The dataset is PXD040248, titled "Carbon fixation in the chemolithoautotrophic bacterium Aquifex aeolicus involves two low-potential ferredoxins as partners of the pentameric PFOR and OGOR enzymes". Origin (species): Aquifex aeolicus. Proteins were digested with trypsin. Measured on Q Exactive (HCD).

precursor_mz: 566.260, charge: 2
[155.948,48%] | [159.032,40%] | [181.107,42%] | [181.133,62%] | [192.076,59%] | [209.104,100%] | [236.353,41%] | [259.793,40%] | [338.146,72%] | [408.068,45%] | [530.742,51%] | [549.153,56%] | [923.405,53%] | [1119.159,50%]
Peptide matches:
* AHEMSSIDNK	very likely, 90%
Calculated mass: 1130.5026 Da
Share of listed intensity explained: 42%
Backbone bonds with an ion: 3 of 9
Identified fragments: y8 = 923.405 | y9(2+) = 530.742 | b2 = 209.104 | b3 = 338.146 | a2 = 181.107